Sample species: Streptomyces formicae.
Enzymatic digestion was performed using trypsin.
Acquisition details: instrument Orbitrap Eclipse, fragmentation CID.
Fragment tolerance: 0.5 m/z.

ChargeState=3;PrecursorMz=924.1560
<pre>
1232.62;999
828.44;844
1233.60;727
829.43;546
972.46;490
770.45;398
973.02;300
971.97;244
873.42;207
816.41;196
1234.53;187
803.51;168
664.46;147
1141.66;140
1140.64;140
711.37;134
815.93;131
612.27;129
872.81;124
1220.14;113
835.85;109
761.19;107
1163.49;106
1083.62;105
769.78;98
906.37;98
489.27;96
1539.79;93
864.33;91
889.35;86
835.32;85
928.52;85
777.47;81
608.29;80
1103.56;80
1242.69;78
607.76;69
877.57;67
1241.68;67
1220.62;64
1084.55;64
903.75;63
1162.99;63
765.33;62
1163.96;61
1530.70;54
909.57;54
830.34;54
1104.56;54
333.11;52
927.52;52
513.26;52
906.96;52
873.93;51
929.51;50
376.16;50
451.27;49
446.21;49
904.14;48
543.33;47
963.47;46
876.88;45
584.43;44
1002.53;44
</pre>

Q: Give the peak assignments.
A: 333.11 = y3, 376.16 = b1, 446.21 = y4, 489.27 = b2, 612.27 = y12-H2O++, 765.33 = b12++, 769.78 = y15++, 815.93 = b13++, 828.44 = y7, 829.43 = y7 M+1, 835.32 = b14-H2O++, 873.42 = b15++, 909.57 = y8-H2O, 927.52 = y8, 972.46 = b17++, 1002.53 = b7, 1083.62 = y10, 1084.55 = y10 M+1, 1103.56 = b8, 1140.64 = y11, 1141.66 = y22++, 1163.49 = b20++, 1220.14 = b21++, 1232.62 = b9, 1233.60 = b9 M+1, 1241.68 = y12

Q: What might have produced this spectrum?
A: {"(tmtpro)-ALPTEADTEPAETGGVVPWVLSAR": "high"}

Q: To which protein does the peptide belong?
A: Malonyl CoA-acyl carrier protein transacylase (KY5_7335, A0A291QLL4), residues 5015 to 5038.

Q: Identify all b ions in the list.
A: b1, b2, b7, b8, b9, b12, b13, b15, b17, b20 and b21.